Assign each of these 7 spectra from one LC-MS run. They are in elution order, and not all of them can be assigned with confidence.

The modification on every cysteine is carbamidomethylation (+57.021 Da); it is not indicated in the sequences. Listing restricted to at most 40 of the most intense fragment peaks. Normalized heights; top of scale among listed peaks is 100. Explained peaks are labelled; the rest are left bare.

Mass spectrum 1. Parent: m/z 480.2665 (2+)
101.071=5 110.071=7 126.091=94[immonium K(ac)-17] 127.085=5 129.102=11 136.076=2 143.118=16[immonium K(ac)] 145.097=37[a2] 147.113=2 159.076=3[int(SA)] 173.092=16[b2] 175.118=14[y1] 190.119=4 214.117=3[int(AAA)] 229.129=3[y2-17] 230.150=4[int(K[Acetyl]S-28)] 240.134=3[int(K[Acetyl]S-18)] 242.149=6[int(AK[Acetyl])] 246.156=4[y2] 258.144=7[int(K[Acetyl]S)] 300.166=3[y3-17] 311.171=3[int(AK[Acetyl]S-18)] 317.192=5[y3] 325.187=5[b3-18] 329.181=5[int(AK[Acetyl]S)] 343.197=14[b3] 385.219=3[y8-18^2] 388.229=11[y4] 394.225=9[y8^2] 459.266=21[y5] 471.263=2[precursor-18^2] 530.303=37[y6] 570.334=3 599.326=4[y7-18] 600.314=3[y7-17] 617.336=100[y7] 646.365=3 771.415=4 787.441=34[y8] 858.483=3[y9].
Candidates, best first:
1) TAK[Acetyl]SAAAAAR, near certain

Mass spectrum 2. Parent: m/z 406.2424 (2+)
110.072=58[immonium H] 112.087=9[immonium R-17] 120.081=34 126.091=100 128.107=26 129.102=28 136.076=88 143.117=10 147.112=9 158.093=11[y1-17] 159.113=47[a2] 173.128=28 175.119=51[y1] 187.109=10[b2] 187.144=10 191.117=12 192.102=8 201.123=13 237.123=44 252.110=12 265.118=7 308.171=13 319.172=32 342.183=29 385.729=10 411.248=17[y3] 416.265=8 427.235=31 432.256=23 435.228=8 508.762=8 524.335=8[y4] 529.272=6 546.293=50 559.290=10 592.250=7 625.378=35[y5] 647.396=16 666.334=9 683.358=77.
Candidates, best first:
1) SVTIVHR, likely

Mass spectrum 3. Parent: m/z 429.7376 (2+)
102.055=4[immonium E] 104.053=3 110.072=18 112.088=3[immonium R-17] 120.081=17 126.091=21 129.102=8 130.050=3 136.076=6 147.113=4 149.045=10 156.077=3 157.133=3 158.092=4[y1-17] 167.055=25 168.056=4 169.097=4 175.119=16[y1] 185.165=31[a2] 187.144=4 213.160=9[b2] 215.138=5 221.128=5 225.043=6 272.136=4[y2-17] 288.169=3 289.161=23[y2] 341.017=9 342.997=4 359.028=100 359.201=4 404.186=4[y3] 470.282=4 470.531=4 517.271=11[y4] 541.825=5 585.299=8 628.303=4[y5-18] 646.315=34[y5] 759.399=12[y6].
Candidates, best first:
1) VLELDNR, near certain

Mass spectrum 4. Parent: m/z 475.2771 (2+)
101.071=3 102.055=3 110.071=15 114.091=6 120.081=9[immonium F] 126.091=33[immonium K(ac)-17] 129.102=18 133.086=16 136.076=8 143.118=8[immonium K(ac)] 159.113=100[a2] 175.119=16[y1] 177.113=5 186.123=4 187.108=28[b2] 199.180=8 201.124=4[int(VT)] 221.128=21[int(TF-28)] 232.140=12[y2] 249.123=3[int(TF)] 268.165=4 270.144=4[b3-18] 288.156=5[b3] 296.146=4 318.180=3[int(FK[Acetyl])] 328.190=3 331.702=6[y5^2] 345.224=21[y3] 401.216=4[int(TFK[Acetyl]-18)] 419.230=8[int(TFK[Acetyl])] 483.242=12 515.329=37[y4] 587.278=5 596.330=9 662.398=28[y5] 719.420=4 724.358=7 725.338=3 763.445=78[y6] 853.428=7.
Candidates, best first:
1) SVTFK[Acetyl]IGR, very likely

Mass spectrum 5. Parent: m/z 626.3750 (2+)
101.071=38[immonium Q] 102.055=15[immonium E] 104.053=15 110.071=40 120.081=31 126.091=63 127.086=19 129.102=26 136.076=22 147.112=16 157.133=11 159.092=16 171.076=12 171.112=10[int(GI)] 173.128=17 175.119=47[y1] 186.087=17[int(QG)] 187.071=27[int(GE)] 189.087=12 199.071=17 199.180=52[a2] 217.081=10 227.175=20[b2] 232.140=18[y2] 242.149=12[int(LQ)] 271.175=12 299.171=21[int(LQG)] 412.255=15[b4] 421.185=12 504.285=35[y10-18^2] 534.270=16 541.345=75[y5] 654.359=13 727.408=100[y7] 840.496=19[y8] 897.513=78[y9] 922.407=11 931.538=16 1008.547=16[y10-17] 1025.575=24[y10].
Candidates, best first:
1) LLQGIGEPLVGR, near certain

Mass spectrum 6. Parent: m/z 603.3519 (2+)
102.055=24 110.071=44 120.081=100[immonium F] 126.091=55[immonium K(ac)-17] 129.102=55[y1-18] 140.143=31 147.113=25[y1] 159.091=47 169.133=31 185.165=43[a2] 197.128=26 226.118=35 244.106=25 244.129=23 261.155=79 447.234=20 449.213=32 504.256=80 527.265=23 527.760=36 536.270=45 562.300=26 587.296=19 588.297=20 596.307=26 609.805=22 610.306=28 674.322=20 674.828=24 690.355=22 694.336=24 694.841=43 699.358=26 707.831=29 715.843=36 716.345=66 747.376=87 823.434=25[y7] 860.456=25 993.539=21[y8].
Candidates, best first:
1) IVK[Acetyl]VMDFALK, toss-up

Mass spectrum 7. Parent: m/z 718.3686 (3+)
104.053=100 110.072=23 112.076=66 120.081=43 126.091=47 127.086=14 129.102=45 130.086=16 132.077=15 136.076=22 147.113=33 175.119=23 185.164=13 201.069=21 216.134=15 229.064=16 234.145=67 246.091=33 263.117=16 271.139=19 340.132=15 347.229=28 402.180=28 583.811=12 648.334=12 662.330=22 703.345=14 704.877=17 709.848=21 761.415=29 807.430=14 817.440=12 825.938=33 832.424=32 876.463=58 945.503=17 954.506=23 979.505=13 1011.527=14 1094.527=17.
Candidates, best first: no reliable match

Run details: The sample comes from Streptomyces coelicolor. The study maps lysine acetylation and succinylation in Streptomyces coelicolor and tests how deleting the sirtuin-type deacylases CobB1 and CobB2 changes them. Wild type was profiled for the acetylome, and wild type, ∆SccobB1 and ∆SccobB2 were quantified in three biological replicates after antibody enrichment of acetylated or succinylated peptides. Digestion: trypsin. The peptide ions were fragmented by HCD; the mass spectrometer was Q Exactive HF-X.